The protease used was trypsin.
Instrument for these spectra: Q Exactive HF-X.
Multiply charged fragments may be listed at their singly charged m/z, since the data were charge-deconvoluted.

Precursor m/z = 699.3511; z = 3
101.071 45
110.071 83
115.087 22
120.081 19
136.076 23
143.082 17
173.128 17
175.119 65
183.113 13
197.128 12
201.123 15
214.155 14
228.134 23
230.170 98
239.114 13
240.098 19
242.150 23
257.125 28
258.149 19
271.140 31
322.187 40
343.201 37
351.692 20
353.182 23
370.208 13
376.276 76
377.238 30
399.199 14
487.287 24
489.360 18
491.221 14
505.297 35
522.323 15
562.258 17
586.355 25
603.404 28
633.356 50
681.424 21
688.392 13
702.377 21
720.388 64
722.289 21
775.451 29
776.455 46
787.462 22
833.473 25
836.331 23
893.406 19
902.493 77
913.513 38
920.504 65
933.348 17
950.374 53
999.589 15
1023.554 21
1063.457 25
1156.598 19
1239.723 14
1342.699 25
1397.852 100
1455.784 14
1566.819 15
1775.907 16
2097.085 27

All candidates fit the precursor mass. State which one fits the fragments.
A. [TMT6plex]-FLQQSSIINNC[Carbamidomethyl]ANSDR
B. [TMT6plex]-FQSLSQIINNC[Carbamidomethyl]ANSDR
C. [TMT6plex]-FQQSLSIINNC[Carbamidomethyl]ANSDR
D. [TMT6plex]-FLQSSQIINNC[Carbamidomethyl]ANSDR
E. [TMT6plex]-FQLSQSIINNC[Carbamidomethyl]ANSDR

The answer is [TMT6plex]-FQQSLSIINNC[Carbamidomethyl]ANSDR, option C. Matched b and y ions by option: 10 for A, 10 for B, 13 for C, 9 for D and 11 for E.

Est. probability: 0.99
Peaks accounted for: 101.071 -> imm. Q | 120.081 -> imm. F | 175.119 -> y1 | 230.170 -> cleaved tag | 377.238 -> b1 | 487.287 -> b2-H2O | 491.221 -> y4 | 505.297 -> b2 | 562.258 -> y5 | 633.356 -> b3 | 702.377 -> b4-H2O | 720.388 -> b4 | 722.289 -> y6 | 833.473 -> b5 | 836.331 -> y7 | 902.493 -> b6-H2O | 920.504 -> b6 | 933.348 -> y8-NH3 | 950.374 -> y8 | 1063.457 -> y9